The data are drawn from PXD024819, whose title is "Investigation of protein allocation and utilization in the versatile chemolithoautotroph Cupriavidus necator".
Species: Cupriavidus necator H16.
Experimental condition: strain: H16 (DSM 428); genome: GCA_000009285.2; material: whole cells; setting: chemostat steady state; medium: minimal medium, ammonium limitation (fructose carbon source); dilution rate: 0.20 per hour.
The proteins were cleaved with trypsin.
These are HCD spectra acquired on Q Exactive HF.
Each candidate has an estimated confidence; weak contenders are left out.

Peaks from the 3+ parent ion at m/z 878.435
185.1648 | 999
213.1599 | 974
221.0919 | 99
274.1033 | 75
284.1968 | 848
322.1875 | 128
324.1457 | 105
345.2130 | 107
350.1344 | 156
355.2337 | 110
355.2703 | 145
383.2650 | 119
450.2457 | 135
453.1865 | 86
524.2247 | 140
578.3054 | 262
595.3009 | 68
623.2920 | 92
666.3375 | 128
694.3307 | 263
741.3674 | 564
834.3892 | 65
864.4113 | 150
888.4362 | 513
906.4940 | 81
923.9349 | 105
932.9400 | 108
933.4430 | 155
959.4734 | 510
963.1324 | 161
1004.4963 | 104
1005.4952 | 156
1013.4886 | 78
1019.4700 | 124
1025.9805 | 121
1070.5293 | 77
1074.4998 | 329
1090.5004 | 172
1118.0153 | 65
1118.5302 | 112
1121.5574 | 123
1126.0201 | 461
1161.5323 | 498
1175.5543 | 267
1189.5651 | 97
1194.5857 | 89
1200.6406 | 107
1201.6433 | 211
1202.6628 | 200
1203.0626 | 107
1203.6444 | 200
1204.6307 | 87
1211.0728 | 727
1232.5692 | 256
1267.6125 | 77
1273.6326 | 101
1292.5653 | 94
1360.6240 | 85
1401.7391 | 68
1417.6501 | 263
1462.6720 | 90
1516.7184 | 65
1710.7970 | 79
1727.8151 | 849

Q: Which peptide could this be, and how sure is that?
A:
1. VLAVAEWHPNVGGAASDAFYQQFR - very high

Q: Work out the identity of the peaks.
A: 185.1648 -> a2 | 213.1599 -> b2 | 274.1033 -> internal-ASD | 284.1968 -> b3 | 322.1875 -> y2 | 324.1457 -> internal-WH | 355.2337 -> internal-LAVA | 355.2703 -> a4 | 383.2650 -> b4 | 450.2457 -> y3 | 453.1865 -> internal-EWH | 524.2247 -> internal-AEWH | 578.3054 -> y4 | 741.3674 -> y5 | 864.4113 -> y16 2+ | 888.4362 -> y6 | 923.9349 -> y17-H2O 2+ | 932.9400 -> y17 2+ | 933.4430 -> y17 2+ 13C | 959.4734 -> y7 | 1025.9805 -> y18 2+ | 1074.4998 -> y8 | 1090.5004 -> y19 2+ | 1126.0201 -> y20 2+ | 1161.5323 -> y9 | 1175.5543 -> y21 2+ | 1211.0728 -> y22 2+ | 1232.5692 -> y10 | 1267.6125 -> y23 2+ | 1360.6240 -> y12 | 1401.7391 -> b14 | 1417.6501 -> y13 | 1516.7184 -> y14 | 1710.7970 -> y16-NH3 | 1727.8151 -> y16